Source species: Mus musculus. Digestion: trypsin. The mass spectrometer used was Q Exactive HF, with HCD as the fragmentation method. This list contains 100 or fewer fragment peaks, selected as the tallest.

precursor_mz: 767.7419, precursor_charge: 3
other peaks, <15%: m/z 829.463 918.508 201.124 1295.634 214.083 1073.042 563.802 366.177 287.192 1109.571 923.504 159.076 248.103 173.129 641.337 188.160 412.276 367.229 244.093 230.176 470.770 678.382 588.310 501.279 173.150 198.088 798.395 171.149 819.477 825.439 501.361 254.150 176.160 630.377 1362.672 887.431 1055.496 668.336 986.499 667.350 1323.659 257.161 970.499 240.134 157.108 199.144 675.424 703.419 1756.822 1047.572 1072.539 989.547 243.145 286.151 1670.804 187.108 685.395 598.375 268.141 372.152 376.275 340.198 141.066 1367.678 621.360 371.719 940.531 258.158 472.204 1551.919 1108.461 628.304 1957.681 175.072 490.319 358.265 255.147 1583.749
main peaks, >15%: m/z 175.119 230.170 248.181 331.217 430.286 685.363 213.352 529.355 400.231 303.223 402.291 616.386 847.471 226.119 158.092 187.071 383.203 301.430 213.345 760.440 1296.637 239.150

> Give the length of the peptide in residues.
Peptide length = 21 residues.

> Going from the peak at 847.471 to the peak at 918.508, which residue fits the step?
Observed 71.037, residue mass 71.037, matched to alanine (A).

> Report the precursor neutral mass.
That works out to 2300.204 Da: (m/z − 1.00728) × 3.

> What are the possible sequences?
{"[TMT6plex]-TVVSSGSAAGEGEVRPSTPQR": "confident, 99%"}

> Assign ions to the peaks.
141.066 is int. SA-18, 157.108 is y(1)-18, 158.092 is y(1)-17, 159.076 is int. SA, 171.149 is int. VV-28, 175.072 is int. SS, 175.119 is y(1), 187.071 is int. GE, 187.108 is int. VS, 199.144 is int. VV, 226.119 is int. PQ, 230.170 is tag ion, 244.093 is int. GEG, 286.151 is y(2)-17, 303.223 is a(1), 331.217 is b(1), 383.203 is y(3)-17, 400.231 is y(3), 402.291 is a(2), 412.276 is b(2)-18, 430.286 is b(2), 470.770 is y(8)^2+, 501.279 is y(4), 501.361 is a(3), 529.355 is b(3), 563.802 is y(10)^2+, 588.310 is y(5), 598.375 is b(4)-18, 616.386 is b(4), 667.350 is y(6)-18, 668.336 is y(6)-17, 675.424 is a(5), 685.363 is y(6), 703.419 is b(5), 760.440 is b(6), 819.477 is a(7), 829.463 is b(7)-18, 847.471 is b(7), 918.508 is b(8), 923.504 is y(8)-17, 940.531 is y(8), 989.547 is b(9), 1109.571 is y(10)-17, 1295.634 is y(12)-17, 1296.637 is y(12)-17 13C

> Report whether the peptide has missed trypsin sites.
It has none.